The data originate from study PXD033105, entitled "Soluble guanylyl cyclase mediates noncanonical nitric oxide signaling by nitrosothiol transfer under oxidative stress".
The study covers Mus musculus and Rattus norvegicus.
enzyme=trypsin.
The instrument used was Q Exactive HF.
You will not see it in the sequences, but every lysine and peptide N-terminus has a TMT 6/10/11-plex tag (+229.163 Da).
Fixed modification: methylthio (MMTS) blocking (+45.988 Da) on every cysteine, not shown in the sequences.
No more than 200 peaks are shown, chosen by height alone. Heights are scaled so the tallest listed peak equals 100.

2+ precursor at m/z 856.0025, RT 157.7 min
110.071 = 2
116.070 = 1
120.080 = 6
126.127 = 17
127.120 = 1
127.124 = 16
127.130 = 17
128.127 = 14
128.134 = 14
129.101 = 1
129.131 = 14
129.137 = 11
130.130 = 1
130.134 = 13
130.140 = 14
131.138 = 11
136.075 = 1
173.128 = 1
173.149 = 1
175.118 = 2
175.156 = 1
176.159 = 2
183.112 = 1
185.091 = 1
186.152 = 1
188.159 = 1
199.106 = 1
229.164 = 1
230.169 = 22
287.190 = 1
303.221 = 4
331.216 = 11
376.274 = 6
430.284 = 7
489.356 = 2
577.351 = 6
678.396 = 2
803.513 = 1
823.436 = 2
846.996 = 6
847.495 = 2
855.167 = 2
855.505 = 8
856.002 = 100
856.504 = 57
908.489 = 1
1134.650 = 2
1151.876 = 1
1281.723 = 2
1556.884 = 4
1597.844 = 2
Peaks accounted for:
376.274: y1 +K
489.356: y2 +L
803.513: y5 +NSI
1134.650: y8 +TTE
1281.723: y9 +F
331.216: b1 +T
430.284: b2 +V
577.351: b3 +F
678.396: b4 +T
908.489: b6 +TE
303.221: a1
846.996: precursor-H2O^2
856.002: precursor^2
120.080: F immonium
230.169: whole tag
126.127: reporter ion
127.120: reporter ion
127.124: reporter ion
127.130: reporter ion
128.127: reporter ion
128.134: reporter ion
129.131: reporter ion
129.137: reporter ion
130.130: reporter ion
130.134: reporter ion
130.140: reporter ion
131.138: reporter ion
847.495: precursor-H2O^2 iso1
856.504: precursor^2 iso1
Proposed peptides:
- TVFTTENSILK, confident
Modified residues: only the fixed ones
Formula: C72[13C]8H133N15[15N]2O23
Calculated monoisotopic mass: 1709.9969 Da
Error: -3.8 ppm
Cleavages seen: 7 of 10
Order not shown by the fragments: T5-E6, N7-I9